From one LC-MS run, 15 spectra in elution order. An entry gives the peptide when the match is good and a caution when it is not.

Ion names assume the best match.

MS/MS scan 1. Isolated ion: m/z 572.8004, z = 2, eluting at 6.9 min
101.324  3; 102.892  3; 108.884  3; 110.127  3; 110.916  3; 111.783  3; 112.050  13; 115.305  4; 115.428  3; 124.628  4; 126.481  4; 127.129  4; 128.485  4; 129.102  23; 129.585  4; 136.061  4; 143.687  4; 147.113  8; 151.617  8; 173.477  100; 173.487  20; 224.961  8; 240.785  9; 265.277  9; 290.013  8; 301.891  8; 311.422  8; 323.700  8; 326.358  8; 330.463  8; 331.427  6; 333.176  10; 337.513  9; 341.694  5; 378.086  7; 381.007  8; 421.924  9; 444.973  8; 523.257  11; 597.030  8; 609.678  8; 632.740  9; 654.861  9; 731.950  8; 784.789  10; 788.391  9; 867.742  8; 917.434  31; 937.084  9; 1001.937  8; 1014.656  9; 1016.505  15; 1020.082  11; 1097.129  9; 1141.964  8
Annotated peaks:
m/z 147.113: y1
m/z 333.176: y3
m/z 788.391: y8
m/z 917.434: y9
m/z 1016.505: y10
m/z 129.102: y1-H2O
Assignment: KVEAQNAAGEK - 90%
Molecular formula: C47H81N15O18

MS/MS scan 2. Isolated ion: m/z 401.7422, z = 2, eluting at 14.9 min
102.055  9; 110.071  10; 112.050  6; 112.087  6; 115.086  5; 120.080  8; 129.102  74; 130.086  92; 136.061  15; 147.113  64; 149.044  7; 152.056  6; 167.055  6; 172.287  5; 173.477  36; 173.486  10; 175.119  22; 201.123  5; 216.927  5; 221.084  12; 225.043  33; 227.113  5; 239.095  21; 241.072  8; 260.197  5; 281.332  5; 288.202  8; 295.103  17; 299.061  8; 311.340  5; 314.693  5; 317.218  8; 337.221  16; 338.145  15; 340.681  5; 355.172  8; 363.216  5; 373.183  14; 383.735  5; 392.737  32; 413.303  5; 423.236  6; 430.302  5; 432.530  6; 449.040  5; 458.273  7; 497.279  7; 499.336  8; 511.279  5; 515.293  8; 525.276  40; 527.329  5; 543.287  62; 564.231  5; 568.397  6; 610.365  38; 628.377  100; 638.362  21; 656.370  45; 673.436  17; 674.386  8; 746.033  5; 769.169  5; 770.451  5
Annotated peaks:
m/z 147.113: y1
m/z 260.197: y2
m/z 317.218: y3
m/z 430.302: y4
m/z 673.436: y6
m/z 337.221: y6++
m/z 373.183: b3
m/z 543.287: b5
m/z 656.370: b6
m/z 129.102: y1-H2O
m/z 130.086: y1-NH3
m/z 355.172: b3-H2O
m/z 525.276: b5-H2O
m/z 638.362: b6-H2O
m/z 102.055: a1
m/z 515.293: a5
m/z 628.377: a6
m/z 392.737: p-H2O++
m/z 112.087: R-NH3 immonium
Assignment: ESRLGLK - 85%
Molecular formula: C34H63N11O11

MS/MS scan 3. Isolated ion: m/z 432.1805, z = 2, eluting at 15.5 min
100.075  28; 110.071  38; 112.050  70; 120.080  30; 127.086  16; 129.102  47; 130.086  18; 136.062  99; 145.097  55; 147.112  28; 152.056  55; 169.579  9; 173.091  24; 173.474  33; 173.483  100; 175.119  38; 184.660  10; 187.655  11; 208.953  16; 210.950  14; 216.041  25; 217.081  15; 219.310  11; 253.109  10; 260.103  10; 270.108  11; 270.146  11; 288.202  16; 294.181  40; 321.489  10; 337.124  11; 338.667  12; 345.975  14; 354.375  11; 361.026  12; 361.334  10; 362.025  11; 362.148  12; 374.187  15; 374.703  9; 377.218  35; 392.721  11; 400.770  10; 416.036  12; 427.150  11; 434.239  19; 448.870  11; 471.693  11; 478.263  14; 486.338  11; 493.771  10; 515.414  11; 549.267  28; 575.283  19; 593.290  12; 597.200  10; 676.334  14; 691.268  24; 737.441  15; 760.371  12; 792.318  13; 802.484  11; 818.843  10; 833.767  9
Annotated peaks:
m/z 147.112: y1
m/z 294.181: y2
m/z 691.268: y5
m/z 792.318: y6
m/z 173.091: b2
m/z 129.102: y1-H2O
m/z 130.086: y1-NH3
m/z 377.218: y3-H3PO4
m/z 478.263: y4-H3PO4
m/z 593.290: y5-H3PO4
m/z 270.108: b3-H2O
m/z 145.097: a2
m/z 120.080: F immonium
Assignment: ATDTT(ph)FK - 80%; or ATDT(ph)TFK - 10%
The fragments leave the site open.

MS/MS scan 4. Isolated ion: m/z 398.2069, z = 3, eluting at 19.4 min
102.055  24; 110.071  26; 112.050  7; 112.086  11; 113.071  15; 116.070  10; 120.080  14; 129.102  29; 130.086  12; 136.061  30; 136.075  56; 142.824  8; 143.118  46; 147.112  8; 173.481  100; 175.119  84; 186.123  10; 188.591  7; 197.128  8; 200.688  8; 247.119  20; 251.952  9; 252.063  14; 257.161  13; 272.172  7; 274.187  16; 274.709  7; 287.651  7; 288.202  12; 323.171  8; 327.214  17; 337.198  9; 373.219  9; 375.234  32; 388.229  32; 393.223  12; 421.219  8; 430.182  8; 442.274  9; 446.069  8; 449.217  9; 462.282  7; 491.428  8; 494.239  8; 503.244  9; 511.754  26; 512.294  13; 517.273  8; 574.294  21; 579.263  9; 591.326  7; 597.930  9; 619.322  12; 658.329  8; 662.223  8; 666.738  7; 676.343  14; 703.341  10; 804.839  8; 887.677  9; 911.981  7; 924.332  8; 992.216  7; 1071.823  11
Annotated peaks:
m/z 175.119: y1
m/z 274.187: y2
m/z 388.229: y3
m/z 517.273: y4
m/z 574.294: y5
m/z 287.651: y5++
m/z 703.341: y6
m/z 511.754: y8++
m/z 327.214: b3
m/z 619.322: b5
m/z 676.343: b6
m/z 257.161: y2-NH3
m/z 503.244: y8-NH3++
m/z 658.329: b6-H2O
m/z 143.118: a2
m/z 591.326: a5
m/z 449.217: int. RYE
m/z 102.055: E immonium
m/z 112.086: R-NH3 immonium
m/z 136.075: Y immonium
Assignment: GIRYEGENVR - 99%
Molecular formula: C50H81N17O17

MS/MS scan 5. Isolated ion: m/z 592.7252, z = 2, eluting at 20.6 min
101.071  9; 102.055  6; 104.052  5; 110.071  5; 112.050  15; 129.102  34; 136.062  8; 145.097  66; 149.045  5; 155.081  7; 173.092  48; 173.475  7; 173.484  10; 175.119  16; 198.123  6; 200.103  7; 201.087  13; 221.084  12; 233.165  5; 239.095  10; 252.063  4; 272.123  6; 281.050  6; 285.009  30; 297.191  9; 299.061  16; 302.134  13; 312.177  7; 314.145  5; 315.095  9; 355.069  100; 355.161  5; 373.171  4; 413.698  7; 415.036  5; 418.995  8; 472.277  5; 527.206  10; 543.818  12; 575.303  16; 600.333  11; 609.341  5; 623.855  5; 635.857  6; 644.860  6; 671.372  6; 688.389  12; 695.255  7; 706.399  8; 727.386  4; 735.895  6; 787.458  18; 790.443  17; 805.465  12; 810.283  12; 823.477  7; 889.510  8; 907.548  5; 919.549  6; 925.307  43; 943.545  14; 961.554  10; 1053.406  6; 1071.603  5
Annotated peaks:
m/z 175.119: y1
m/z 695.255: y4
m/z 810.283: y5
m/z 925.307: y6
m/z 1053.406: y7
m/z 527.206: y7++
m/z 104.052: M immonium
Assignment: MKDDNY(ph)YR - 45%; or MKDDNYY(ph)R - 40%
The fragments leave the site open.

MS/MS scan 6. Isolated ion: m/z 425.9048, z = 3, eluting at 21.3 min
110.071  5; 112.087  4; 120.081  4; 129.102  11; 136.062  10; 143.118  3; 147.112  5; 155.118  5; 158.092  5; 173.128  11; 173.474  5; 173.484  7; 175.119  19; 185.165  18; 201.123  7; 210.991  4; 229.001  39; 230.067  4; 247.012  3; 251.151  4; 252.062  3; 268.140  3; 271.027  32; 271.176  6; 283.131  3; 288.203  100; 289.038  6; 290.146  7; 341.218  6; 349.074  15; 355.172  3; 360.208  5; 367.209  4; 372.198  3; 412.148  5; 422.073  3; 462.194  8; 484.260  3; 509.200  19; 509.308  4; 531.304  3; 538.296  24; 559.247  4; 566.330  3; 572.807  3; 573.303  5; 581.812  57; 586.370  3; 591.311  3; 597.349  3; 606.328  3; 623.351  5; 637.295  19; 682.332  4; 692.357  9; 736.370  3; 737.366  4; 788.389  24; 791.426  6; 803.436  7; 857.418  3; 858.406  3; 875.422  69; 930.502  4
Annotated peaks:
m/z 175.119: y1
m/z 288.203: y2
m/z 591.311: y5
m/z 692.357: y6
m/z 791.426: y7
m/z 538.296: y10++
m/z 581.812: y11++
m/z 201.123: b2
m/z 158.092: y1-NH3
m/z 271.176: y2-NH3
m/z 573.303: y5-H2O
m/z 930.502: y8-NH3
m/z 572.807: y11-H2O++
m/z 173.128: a2
m/z 372.198: int. SGAR
m/z 112.087: R-NH3 immonium
Assignment: LSGARVTSTDLR - 98%
Molecular formula: C52H94N18O19

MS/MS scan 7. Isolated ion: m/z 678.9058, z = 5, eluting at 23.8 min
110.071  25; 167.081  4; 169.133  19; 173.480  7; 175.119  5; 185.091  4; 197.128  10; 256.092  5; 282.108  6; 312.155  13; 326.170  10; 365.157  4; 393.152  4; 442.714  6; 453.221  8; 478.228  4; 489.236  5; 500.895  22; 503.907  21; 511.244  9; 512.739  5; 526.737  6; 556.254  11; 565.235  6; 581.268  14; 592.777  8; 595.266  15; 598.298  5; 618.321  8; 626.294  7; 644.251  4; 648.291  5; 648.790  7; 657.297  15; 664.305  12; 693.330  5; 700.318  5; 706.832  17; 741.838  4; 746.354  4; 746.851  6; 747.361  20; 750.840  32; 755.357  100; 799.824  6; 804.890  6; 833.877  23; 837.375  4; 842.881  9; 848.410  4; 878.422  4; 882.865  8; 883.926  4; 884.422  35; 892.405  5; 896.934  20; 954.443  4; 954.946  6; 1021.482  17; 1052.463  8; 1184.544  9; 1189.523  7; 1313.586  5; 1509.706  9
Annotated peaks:
m/z 175.119: y1
m/z 618.321: y5
m/z 747.361: y6
m/z 884.422: y7
m/z 442.714: y7++
m/z 1021.482: y8
m/z 511.244: y8++
m/z 1184.544: y9
m/z 592.777: y9++
m/z 1313.586: y10
m/z 657.297: y10++
m/z 706.832: y11++
m/z 1509.706: y12
m/z 755.357: y12++
m/z 503.907: y12+++
m/z 804.890: y13++
m/z 848.410: y14++
m/z 896.934: y15++
m/z 598.298: y15+++
m/z 954.443: y16++
m/z 644.251: b12++
m/z 799.824: b15++
m/z 648.291: y10-H2O++
m/z 648.790: y10-NH3++
m/z 746.354: y12-H2O++
m/z 746.851: y12-NH3++
m/z 256.092: b3-H3PO4
m/z 393.152: b4-H3PO4
m/z 565.235: b6-H3PO4
m/z 664.305: b7-H3PO4
m/z 1052.463: b11-H3PO4
m/z 526.737: b11-H3PO4++
m/z 1189.523: b12-H3PO4
m/z 595.266: b12-H3PO4++
m/z 693.330: b14-H3PO4++
m/z 750.840: b15-H3PO4++
m/z 842.881: b17-H3PO4++
m/z 882.865: b17-H2O++
m/z 167.081: int. PS-H2O
m/z 169.133: int. PV-CO
m/z 185.091: int. PS
m/z 197.128: int. PV
m/z 312.155: int. PVD
m/z 326.170: int. PVE
m/z 489.236: int. PVEY
m/z 626.294: int. PVEYH
m/z 110.071: H immonium
m/z 954.946: y16++ isotope
Assignment: S(ph)DAHTAVHGGHHPVDPSVPVEYHHEENSLR - 90%; or SDAHT(ph)AVHGGHHPVDPSVPVEYHHEENSLR - 5%
The fragments leave the site open.
Molecular formula: C142H209N46O50P

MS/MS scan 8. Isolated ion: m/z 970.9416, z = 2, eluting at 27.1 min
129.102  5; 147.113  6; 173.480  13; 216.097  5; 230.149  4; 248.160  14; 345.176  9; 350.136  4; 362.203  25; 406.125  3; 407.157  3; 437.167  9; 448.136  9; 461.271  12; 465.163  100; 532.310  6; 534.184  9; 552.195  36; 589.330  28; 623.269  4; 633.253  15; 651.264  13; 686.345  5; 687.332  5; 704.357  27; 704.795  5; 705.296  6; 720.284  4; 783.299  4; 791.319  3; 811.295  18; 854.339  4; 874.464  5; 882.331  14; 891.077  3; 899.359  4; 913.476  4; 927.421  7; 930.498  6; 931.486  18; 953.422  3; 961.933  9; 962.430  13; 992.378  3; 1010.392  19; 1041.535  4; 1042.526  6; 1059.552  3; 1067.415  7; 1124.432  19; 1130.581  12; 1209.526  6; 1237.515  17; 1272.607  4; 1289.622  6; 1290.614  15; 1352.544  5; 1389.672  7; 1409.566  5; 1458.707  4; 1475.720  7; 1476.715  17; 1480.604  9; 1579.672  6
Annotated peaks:
m/z 147.113: y1
m/z 248.160: y2
m/z 362.203: y3
m/z 461.271: y4
m/z 927.421: y8
m/z 129.102: y1-H2O
m/z 230.149: y2-H2O
m/z 345.176: y3-NH3
m/z 961.933: p-H2O++
m/z 962.430: p-NH3++
Assignment: YRVVEVTS(ph)M(ox)SMTVNTK - 45%; or YRVVEVT(ph)SM(ox)SMTVNTK - 30%; or YRVVEVTSM(ox)S(ph)MTVNTK - 5%
The fragments leave the site open.

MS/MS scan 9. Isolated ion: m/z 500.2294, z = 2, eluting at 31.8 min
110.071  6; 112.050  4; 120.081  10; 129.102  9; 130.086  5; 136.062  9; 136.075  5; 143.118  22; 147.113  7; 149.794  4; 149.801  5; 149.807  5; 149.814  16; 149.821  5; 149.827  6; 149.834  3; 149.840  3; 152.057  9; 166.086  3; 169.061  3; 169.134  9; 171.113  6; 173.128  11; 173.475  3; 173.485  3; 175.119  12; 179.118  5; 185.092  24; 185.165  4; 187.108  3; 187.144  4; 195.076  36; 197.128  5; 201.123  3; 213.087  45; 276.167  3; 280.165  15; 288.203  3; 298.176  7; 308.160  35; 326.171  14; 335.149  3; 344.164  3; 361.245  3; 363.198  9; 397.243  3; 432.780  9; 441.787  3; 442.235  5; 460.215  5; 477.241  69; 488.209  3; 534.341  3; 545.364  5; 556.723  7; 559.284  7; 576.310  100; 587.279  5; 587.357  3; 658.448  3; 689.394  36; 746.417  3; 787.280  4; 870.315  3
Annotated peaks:
m/z 175.119: y1
m/z 276.167: y2
m/z 363.198: y3
m/z 477.241: y4
m/z 576.310: y5
m/z 689.394: y6
m/z 460.215: y4-NH3
m/z 559.284: y5-NH3
m/z 213.087: b2-H3PO4
m/z 326.171: b3-H3PO4
Assignment: (ac)-S(ph)TLVNSTR - 70%; or (ac)-ST(ph)LVNSTR - 25%
The fragments leave the site open.

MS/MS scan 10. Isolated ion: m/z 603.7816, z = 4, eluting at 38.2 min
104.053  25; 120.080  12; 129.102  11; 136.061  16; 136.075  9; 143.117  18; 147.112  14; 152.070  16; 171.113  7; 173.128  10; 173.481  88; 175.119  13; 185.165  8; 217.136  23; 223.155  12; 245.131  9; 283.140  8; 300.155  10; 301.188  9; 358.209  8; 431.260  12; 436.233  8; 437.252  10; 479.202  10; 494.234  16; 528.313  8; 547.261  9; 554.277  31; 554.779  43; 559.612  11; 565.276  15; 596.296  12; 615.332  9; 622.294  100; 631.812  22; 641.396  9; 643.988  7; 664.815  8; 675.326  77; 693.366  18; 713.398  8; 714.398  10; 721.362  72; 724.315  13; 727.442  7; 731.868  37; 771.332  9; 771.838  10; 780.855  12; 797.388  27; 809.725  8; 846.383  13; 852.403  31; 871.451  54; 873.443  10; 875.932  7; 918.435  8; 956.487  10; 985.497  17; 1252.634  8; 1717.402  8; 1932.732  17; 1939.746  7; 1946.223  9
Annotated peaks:
m/z 147.112: y1
m/z 431.260: y4
m/z 675.326: y6
m/z 871.451: y8
m/z 436.233: y8++
m/z 985.497: y9
m/z 724.315: y13++
m/z 780.855: y14++
m/z 846.383: y15++
m/z 494.234: b5
m/z 565.276: b6
m/z 283.140: b6++
m/z 622.294: b7
m/z 721.362: b8
m/z 852.403: b9
m/z 771.332: b15++
m/z 129.102: y1-H2O
m/z 596.296: y11-H3PO4++
m/z 631.812: y12-H3PO4++
m/z 731.868: y14-H3PO4++
m/z 797.388: y15-H3PO4++
m/z 547.261: b6-H2O
m/z 223.155: a2
m/z 693.366: a8
m/z 143.117: int. LG-CO
m/z 171.113: int. LG
m/z 217.136: int. MI-CO
m/z 245.131: int. MI
m/z 104.053: M immonium
m/z 771.838: b15++ isotope
Assignment: HLGADAGVMISAS(ph)HNPVEDNGIK - 95%
Molecular formula: C98H159N30O37PS

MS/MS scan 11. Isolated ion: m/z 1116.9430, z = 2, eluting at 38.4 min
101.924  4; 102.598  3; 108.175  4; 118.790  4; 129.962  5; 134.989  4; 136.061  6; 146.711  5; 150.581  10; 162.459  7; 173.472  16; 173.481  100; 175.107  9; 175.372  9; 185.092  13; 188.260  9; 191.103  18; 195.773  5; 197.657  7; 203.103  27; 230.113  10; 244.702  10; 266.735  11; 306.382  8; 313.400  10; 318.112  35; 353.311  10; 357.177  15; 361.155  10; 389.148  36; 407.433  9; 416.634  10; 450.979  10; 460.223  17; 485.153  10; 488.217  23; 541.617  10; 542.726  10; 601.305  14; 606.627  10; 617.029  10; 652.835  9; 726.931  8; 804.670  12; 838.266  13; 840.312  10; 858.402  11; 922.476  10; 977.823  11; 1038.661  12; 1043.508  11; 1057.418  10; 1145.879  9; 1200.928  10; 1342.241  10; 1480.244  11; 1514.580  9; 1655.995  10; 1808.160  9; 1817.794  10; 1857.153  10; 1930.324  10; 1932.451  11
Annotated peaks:
m/z 191.103: y2
m/z 318.112: b3
m/z 389.148: b4
m/z 488.217: b5
m/z 601.305: b6
m/z 858.402: b9
m/z 1817.794: y18-H3PO4
m/z 361.155: a4
m/z 460.223: a5
Assignment: MADAVLEGAQGQSES(ph)EEETTA - 35%; or MADAVLEGAQGQS(ph)ESEEETTA - 30%; or MADAVLEGAQGQSESEEET(ph)TA - 20%
The fragments leave the site open.

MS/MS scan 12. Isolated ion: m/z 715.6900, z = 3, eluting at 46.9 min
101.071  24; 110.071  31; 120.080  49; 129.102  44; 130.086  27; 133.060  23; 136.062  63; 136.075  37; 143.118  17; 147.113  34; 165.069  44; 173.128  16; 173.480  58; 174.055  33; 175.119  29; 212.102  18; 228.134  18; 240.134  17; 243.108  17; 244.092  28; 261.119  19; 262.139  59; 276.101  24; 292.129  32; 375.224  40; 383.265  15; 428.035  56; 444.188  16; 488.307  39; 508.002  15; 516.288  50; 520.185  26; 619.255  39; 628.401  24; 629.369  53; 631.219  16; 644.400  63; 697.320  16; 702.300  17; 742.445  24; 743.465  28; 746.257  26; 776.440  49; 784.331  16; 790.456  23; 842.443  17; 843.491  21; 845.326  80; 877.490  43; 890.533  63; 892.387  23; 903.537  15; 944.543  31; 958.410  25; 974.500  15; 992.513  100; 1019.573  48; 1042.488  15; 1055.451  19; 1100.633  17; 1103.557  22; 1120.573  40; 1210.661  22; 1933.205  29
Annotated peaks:
m/z 147.113: y1
m/z 628.401: y6
m/z 742.445: y7
m/z 843.491: y8
m/z 944.543: y9
m/z 1100.633: y11
m/z 746.257: b6
m/z 845.326: b7
m/z 958.410: b8
m/z 129.102: y1-H2O
m/z 130.086: y1-NH3
m/z 136.075: Y immonium
Assignment: KAY(ph)DMGVLSGVTTNPSLIAK - 90%
Molecular formula: C91H154N23O32PS

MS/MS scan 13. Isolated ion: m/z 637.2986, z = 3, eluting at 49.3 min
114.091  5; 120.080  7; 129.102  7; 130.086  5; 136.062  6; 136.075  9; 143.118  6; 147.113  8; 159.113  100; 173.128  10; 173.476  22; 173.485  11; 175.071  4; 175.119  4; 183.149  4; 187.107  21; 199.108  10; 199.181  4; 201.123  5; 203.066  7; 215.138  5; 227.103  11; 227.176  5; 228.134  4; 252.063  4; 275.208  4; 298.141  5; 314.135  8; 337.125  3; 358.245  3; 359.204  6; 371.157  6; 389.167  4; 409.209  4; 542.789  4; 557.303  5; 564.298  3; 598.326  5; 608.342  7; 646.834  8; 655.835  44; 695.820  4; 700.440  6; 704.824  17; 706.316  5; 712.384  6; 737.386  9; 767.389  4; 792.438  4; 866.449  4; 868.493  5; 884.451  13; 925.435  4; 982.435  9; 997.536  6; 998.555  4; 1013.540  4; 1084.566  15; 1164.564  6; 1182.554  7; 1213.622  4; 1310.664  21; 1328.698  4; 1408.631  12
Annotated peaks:
m/z 147.113: y1
m/z 275.208: y2
m/z 706.316: y5
m/z 982.435: y7
m/z 1182.554: y9
m/z 1408.631: y11
m/z 704.824: y11++
m/z 187.107: b2
m/z 389.167: b4
m/z 129.102: y1-H2O
m/z 130.086: y1-NH3
m/z 358.245: y3-H3PO4
m/z 608.342: y5-H3PO4
m/z 737.386: y6-H3PO4
m/z 884.451: y7-H3PO4
m/z 997.536: y8-H3PO4
m/z 1084.566: y9-H3PO4
m/z 542.789: y9-H3PO4++
m/z 1213.622: y10-H3PO4
m/z 1310.664: y11-H3PO4
m/z 655.835: y11-H3PO4++
m/z 695.820: y11-H2O++
m/z 712.384: y12-H3PO4++
m/z 371.157: b4-H2O
m/z 159.113: a2
m/z 173.128: int. SL-CO
m/z 175.071: int. DS-CO
m/z 199.108: int. PE-CO
m/z 201.123: int. SL
m/z 203.066: int. DS
m/z 227.103: int. PE
m/z 314.135: int. PES
m/z 120.080: F immonium
m/z 136.075: Y immonium
Assignment: SVDSLPESLFESYT(ph)KK - 60%; or SVDSLPESLFES(ph)YTKK - 40%
The fragments leave the site open.

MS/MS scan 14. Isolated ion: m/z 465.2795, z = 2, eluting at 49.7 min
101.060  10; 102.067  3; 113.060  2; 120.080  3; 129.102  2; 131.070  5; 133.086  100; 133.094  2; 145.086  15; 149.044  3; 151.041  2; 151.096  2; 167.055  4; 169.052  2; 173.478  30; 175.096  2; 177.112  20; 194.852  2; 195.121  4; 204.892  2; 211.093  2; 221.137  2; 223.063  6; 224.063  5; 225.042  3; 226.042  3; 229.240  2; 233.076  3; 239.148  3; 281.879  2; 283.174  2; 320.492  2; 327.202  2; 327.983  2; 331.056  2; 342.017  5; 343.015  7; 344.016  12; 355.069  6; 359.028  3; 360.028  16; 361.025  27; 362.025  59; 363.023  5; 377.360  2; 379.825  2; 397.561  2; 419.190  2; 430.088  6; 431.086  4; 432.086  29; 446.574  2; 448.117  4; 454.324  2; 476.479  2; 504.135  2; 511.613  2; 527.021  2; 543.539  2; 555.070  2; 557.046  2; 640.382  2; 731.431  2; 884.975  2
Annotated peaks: none
Assignment: unassigned

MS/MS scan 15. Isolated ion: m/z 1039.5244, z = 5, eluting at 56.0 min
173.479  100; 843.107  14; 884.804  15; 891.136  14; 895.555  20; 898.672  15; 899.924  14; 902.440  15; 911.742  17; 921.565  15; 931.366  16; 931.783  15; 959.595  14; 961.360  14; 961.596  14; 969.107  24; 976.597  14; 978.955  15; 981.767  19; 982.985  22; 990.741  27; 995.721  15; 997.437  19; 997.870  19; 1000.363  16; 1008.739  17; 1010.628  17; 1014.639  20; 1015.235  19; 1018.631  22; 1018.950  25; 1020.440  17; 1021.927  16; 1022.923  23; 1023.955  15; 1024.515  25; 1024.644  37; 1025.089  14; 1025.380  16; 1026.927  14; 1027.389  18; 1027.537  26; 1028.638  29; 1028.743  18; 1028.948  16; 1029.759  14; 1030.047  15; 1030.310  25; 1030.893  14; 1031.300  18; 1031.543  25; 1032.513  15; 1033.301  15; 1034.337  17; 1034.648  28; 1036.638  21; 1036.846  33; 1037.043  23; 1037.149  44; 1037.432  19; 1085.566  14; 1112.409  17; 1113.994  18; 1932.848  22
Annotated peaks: none
Assignment: no peptide assigned

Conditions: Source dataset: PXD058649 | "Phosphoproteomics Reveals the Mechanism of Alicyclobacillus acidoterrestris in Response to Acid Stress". Origin (species): Alicyclobacillus acidoterrestris. The sample was digested using trypsin. Peptides were fragmented with HCD and the spectra were recorded on Q Exactive HF.